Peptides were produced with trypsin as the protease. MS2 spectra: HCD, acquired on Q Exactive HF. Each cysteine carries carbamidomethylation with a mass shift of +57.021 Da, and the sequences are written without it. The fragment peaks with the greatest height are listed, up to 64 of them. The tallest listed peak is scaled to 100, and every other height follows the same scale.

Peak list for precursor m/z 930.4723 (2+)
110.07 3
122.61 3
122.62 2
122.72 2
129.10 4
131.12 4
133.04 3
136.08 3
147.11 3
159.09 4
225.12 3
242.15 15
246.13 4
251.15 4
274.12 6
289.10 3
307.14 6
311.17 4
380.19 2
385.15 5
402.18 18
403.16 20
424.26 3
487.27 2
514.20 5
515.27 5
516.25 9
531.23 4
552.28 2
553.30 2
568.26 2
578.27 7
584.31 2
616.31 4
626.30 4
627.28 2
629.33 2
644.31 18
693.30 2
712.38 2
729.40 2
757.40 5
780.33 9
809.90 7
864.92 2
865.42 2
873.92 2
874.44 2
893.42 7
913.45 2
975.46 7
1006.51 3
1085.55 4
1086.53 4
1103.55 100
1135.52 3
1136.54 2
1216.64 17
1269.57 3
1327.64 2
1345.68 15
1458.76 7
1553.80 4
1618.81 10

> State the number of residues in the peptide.
It has 15 residues.

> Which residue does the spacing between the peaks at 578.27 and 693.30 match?
The observed gap, 115.03, agrees with the residue mass of aspartate (D), 115.03.

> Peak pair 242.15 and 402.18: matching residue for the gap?
Gap of 160.03 observed, consistent with residue mass 160.03 for cysteine (C) with carbamidomethylation.

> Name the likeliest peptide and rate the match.
LQCLEIPILSDRDCK
ID confidence: confident, 99%

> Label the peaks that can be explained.
147.11 is y1, 307.14 is y2, 578.27 is y4, 693.30 is y5, 780.33 is y6, 893.42 is y7, 1006.51 is y8, 1103.55 is y9, 552.28 is y9²⁺, 1216.64 is y10, 1345.68 is y11, 1458.76 is y12, 1618.81 is y13, 809.90 is y13²⁺, 242.15 is b2, 402.18 is b3, 515.27 is b4, 644.31 is b5, 757.40 is b6, 1553.80 is b13, 129.10 is y1-H2O, 1085.55 is y9-H2O, 1086.53 is y9-NH3, 865.42 is y14-NH3²⁺, 225.12 is b2-NH3, 385.15 is b3-NH3, 626.30 is b5-H2O, 627.28 is b5-NH3, 487.27 is a4, 616.31 is a5, 729.40 is a6, 246.13 is int. CL-CO, 274.12 is int. CL, 289.10 is int. QC, 403.16 is int. CLE, 516.25 is int. CLEI, 531.23 is int. QCLE, 133.04 is C(cam) immonium

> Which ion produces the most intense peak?
The peak at m/z 1103.55 belongs to y9, i.e. the last 9 residues (PILSDRDCK), charge 1+.

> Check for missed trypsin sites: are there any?
1 left uncut: after R12.

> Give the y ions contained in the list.
y1, y2, y4, y5, y6, y7, y8, y9, y10, y11, y12 and y13.

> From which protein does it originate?
Serine protease 59, tandem duplicate 2 isoform X1 (prss59.2, A0AC58HF42), residues 168 to 182.